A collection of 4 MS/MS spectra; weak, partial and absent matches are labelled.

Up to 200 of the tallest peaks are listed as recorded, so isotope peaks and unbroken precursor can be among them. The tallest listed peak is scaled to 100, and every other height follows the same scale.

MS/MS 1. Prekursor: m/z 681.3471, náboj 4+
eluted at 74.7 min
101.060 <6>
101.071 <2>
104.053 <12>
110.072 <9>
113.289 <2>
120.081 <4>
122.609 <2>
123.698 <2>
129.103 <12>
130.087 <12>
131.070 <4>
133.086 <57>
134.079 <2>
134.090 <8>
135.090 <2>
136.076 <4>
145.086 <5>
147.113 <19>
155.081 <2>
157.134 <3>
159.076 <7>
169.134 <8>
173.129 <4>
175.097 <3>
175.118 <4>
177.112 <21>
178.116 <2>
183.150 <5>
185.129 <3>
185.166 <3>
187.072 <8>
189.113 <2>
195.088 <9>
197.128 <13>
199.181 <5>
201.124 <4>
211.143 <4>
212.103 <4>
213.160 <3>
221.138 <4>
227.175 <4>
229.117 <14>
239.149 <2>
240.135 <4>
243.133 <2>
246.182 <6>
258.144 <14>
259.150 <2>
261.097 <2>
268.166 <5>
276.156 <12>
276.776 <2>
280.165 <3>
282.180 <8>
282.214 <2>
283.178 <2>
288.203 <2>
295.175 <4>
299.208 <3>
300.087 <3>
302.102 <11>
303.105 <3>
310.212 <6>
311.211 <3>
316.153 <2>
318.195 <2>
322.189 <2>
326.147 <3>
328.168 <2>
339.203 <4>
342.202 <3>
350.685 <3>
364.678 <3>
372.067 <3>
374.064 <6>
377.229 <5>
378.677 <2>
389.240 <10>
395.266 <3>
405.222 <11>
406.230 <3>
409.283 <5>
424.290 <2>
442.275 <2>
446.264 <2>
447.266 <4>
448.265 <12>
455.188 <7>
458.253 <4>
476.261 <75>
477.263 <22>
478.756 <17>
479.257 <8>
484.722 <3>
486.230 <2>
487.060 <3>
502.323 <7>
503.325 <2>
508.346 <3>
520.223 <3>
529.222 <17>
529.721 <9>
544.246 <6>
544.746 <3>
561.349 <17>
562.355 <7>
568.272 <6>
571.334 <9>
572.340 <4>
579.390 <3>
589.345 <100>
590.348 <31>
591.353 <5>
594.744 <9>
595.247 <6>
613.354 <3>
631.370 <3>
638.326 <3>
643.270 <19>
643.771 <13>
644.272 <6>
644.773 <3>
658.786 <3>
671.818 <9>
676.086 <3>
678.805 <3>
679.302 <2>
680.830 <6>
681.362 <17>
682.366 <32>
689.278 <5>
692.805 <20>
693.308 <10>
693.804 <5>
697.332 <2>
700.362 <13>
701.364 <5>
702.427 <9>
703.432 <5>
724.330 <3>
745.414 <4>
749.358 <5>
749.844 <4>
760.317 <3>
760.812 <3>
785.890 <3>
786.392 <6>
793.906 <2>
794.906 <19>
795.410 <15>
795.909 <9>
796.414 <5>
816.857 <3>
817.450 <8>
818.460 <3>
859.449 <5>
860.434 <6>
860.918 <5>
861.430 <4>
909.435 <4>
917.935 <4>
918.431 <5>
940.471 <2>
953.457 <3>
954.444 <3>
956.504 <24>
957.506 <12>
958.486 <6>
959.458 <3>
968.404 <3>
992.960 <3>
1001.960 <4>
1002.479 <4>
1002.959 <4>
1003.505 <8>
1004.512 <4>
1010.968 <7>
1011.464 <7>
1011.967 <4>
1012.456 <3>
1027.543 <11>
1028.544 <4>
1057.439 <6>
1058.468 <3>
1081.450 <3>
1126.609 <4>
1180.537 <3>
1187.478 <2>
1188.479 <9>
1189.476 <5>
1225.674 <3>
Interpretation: HGPLALIDADM(+15.99)PVIVVAPNNELLEK with a calcium ion in place of two protons (+37.947 Da); the site is not settled, probability 90%
Matched peaks:
589.345	b6+
476.261	b5+
590.348	b6+ M+1
956.504	y8+
477.263	b5+ M+1
692.805	b13++
147.113	y1+
643.270	b12++
478.756	y8++
561.349	a6+
258.144	y2-H2O+
229.117	int(ID)
197.128	int(PV)
643.771	b12++ M+1
957.506	y8+ M+1
104.053	immonium M
129.103	y1-H2O+
130.087	y1-NH3+
276.156	y2+
448.265	a5+
1027.543	y9+
405.222	b4+
693.308	b13++ M+1
389.240	y3+
702.427	b7+
110.072	immonium H
571.334	b6-H2O+
1188.479	b11+
195.088	b2+
594.744	b11++
169.134	int(PV-CO)
187.072	int(DA)
817.450	b8+
282.180	int(PLA)
479.257	y8++ M+1
1010.968	y18++
502.323	y4+
159.076	int(DA-CO)
1011.464	y18++ M+1
562.355	a6+ M+1
455.188	int(PNNE)
310.212	int(PVI)
644.272	b12++ M+2
568.272	int(PNNEL)
595.247	b11++ M+1
591.353	b6+ M+2
918.431	y16++ M+1
183.150	int(PL-CO)
749.358	b14++
1189.476	b11+ M+1
859.449	y7+
199.181	int(LI-CO)
377.229	a4+
703.432	b7+ M+1
409.283	int(PVIV)
268.166	int(GPL)
693.804	b13++ M+2
1126.609	y10+
572.340	b6-H2O+ M+1
1002.479	y18-NH3++
745.414	y6+
909.435	y16-NH3++
201.124	int(ID-CO)
339.203	int(GPLA)
227.175	int(LI)
1011.967	y18++ M+2
1001.960	y18-H2O++
295.175	b6++
212.103	int(PN)
1028.544	y9+ M+1
211.143	int(PL)
458.253	b5-H2O+
917.935	y16++
953.457	y17++
631.370	y5+
185.129	int(LA)
613.354	y11++
326.147	int(PNN)
818.460	b8+ M+1
342.202	int(LID)
508.346	int(PLALI)
185.166	int(VI-CO)
213.160	int(VI)
644.773	b12++ M+3
395.266	int(PLAL)
1225.674	y11+
157.134	int(LA-CO)
579.390	int(PVIVVA)
406.230	b4+ M+1
503.325	y4+ M+1
259.150	y2-H2O+ M+1
243.133	int(EL)
155.081	int(GP)

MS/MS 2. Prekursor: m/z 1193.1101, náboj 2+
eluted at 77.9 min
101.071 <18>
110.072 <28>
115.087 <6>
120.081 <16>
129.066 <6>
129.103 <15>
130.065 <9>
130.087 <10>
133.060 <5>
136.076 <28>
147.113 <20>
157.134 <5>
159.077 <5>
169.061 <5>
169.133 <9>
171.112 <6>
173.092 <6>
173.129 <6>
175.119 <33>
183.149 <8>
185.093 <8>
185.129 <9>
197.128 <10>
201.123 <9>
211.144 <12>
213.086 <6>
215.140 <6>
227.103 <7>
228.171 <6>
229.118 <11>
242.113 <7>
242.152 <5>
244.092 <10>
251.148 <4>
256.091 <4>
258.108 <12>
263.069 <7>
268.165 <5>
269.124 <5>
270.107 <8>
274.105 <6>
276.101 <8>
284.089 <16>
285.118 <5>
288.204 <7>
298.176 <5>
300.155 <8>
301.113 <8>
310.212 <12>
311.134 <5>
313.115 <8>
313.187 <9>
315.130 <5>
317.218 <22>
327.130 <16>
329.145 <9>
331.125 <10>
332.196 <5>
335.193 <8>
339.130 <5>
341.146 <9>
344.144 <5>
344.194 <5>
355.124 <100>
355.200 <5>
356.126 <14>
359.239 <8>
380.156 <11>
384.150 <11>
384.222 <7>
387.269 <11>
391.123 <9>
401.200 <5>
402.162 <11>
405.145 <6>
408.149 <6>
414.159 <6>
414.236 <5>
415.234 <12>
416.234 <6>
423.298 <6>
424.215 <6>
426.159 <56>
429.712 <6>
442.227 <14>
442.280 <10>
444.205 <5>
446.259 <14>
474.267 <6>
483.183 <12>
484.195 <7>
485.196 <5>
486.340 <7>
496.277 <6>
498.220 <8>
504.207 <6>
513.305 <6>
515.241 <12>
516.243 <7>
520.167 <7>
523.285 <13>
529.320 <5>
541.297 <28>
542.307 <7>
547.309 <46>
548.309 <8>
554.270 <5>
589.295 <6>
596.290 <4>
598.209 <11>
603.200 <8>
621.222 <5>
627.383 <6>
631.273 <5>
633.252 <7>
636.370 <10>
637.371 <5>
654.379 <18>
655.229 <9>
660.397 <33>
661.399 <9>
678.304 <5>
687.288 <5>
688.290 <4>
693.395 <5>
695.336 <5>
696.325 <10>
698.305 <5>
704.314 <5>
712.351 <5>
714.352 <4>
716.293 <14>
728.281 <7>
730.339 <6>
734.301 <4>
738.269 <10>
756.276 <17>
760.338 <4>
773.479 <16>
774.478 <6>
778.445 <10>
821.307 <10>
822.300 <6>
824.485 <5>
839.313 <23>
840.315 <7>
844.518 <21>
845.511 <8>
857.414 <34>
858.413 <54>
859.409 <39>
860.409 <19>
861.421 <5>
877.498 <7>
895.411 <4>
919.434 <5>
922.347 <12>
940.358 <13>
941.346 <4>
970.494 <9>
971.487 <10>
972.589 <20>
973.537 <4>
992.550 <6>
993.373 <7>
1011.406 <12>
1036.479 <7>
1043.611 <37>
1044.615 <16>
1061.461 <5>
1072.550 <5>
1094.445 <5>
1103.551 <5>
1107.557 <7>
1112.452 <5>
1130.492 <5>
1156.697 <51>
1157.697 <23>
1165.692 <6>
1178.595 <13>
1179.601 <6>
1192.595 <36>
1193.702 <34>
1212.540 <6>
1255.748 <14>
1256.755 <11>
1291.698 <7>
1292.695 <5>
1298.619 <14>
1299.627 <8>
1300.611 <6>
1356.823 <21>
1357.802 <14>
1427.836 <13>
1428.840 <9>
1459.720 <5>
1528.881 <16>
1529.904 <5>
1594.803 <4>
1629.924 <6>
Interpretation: AN(-17.03)DAAGDGTTTATVLAQAIITEGLK, probability 70%
Matched peaks:
355.124	b4+
426.159	b5+
1156.697	y11+
547.309	y5+
1043.611	y10+
660.397	y6+
839.313	b10-H2O+
1157.697	y11+ M+1
317.218	y3+
1356.823	y13+
844.518	y8+
147.113	y1+
972.589	y9+
101.071	immonium Q
756.276	b9+
773.479	y7+
284.089	b3+
1528.881	y15+
1044.615	y10+ M+1
327.130	a4+
129.103	y1-H2O+
446.259	y4+
356.126	b4+ M+1
1255.748	y12+
940.358	b11-H2O+
1427.836	y14+
258.108	int(DAA)
483.183	b6+
1011.406	b12-H2O+
1256.755	y12+ M+1
598.209	b7+
331.125	int(GDGT)
130.087	y1-NH3+
197.128	int(IT-H2O)
738.269	b9-H2O+
244.092	int(AGD)
655.229	b8+
201.123	int(TV)
1428.840	y14+ M+1
185.129	int(LA)
313.187	int(LAQ)
661.399	y6+ M+1
301.113	int(AGDG)
548.309	y5+ M+1
300.155	int(EGL)
840.315	b10-H2O+ M+1
728.281	a9+
384.222	int(LAQA)
1629.924	y16+
774.478	y7+ M+1
129.066	int(AG)
274.105	int(DGT)
173.129	int(TV-CO)
408.149	b5-H2O+
173.092	int(TA)
171.112	int(GL)
215.140	int(IT)
401.200	int(ITEG)
159.077	int(GT)
169.061	b2+
157.134	int(LA-CO)
315.130	int(DAAG)
1112.452	b13-H2O+
256.091	a3+
941.346	b11-NH3+

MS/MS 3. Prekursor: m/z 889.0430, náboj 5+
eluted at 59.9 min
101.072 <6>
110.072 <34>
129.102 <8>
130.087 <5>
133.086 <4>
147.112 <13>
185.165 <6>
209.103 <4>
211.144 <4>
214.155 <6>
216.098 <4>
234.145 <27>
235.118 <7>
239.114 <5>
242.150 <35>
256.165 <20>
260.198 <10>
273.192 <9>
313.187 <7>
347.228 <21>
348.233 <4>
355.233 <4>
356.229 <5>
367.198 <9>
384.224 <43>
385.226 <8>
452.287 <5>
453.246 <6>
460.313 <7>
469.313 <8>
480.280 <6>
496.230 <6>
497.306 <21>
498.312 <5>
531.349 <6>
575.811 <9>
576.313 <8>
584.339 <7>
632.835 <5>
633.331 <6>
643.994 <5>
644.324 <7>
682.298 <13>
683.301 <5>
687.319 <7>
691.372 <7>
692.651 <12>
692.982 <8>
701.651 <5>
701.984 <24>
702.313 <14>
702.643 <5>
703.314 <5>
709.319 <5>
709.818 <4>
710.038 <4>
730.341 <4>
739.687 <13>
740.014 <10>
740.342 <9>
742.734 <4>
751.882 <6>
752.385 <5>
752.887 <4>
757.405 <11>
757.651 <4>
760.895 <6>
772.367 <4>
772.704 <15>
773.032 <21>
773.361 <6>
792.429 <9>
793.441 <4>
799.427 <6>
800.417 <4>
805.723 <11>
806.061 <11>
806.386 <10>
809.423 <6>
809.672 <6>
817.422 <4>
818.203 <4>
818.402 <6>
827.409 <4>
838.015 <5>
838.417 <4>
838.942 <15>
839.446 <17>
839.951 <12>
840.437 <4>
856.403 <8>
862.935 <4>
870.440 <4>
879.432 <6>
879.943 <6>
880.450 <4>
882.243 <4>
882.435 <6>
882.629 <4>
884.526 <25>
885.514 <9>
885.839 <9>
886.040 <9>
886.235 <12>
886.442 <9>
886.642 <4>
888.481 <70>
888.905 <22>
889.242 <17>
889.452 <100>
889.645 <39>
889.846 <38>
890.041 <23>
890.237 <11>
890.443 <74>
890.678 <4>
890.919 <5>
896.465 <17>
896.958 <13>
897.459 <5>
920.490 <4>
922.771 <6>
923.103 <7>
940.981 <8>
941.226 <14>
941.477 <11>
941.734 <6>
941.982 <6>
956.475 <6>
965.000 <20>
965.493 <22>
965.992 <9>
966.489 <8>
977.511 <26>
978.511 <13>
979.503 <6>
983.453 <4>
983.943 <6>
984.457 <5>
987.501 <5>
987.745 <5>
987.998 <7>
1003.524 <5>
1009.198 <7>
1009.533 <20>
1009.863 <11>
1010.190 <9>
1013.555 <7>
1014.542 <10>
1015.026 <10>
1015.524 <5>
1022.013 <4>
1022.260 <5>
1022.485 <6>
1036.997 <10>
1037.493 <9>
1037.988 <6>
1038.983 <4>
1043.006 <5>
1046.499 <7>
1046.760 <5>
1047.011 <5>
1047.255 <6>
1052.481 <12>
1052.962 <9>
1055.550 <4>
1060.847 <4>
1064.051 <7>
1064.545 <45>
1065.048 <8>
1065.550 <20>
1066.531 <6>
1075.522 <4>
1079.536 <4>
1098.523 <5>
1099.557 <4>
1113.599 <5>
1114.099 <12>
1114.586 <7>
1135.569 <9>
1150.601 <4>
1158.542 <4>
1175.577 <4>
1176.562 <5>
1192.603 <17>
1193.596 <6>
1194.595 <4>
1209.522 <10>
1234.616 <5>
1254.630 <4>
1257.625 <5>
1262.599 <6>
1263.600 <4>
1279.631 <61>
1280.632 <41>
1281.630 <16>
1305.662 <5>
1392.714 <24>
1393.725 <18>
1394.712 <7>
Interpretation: WATHGEPSEVNAHPHVSEHIVVVHNGIIEN(+0.98)HEPLREELK, probability 65%; WATHGEPSEVNAHPHVSEHIVVVHN(+0.98)GIIENHEPLREELK, probability 25%
The site of the modification is ambiguous.
Matched peaks under the best match:
110.072	immonium H
884.526	y7+
1009.533	y26+++ M+1
965.000	y16++
896.465	y15++
839.446	y14++
1192.603	y31+++
147.112	y1+
682.298	b6+
839.951	y14++ M+1
1114.099	y19++ M+1
1009.863	y26+++ M+2
260.198	y2+
1014.542	y17++
575.811	y9++
1010.190	y26+++ M+3
129.102	y1-H2O+
576.313	y9++ M+1
1009.198	y26+++
1064.051	y18++
1013.555	y8+
687.319	int(PHVSEH)
956.475	y16-NH3++
496.230	b4+
633.331	y10++
701.651	b19+++
1113.599	y19++
683.301	b6+ M+1
130.087	y1-NH3+
742.734	y19+++
1150.601	y9+
838.417	b23+++
772.367	b21+++
1055.550	y18-NH3++
983.453	b18++

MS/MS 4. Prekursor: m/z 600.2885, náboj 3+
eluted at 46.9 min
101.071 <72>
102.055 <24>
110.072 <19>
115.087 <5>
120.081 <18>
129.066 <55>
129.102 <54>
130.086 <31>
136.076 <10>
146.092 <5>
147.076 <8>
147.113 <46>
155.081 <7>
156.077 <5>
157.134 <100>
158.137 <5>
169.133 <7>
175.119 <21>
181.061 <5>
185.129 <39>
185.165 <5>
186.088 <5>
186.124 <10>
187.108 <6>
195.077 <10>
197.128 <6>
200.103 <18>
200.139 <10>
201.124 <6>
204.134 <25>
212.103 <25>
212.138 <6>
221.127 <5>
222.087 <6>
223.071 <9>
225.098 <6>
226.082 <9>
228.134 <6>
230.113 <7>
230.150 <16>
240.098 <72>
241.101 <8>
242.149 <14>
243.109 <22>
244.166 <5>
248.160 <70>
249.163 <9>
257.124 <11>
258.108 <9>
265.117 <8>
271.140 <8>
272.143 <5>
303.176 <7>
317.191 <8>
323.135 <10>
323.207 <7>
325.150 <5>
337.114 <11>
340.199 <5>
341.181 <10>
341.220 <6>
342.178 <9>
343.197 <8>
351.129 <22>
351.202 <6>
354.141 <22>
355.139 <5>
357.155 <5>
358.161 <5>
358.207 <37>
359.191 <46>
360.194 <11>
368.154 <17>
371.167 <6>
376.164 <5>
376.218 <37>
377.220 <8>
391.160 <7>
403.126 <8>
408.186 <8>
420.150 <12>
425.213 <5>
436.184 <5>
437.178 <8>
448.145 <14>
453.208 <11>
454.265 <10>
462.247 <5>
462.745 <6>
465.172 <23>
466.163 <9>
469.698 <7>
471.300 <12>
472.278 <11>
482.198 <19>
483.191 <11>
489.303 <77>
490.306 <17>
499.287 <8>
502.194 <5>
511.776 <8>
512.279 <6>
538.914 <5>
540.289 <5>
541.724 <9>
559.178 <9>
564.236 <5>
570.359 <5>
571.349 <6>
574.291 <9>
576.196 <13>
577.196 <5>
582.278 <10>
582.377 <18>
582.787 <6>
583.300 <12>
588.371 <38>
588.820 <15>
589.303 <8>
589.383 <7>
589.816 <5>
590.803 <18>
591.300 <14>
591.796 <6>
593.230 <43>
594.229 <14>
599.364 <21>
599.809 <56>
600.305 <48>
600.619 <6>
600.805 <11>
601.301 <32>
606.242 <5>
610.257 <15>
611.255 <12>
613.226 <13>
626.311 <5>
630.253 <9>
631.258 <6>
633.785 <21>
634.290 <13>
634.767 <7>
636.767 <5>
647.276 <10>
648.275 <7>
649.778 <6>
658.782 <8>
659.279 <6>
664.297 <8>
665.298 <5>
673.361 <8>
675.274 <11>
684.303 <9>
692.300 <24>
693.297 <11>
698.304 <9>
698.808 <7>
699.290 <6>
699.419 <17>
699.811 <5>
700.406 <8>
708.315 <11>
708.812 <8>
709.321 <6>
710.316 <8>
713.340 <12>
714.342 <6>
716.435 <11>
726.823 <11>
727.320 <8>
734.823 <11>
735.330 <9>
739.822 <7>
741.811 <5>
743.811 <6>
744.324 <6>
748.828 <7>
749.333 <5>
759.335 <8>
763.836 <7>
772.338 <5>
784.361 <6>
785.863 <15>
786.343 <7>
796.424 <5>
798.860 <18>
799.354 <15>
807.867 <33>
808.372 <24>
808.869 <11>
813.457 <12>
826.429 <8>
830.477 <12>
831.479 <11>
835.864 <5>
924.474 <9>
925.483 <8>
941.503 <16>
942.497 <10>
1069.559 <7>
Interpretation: no reliable match

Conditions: The protein sample was treated with trypsin for digestion. Fragmentation was carried out by HCD, with Q Exactive HF as the instrument.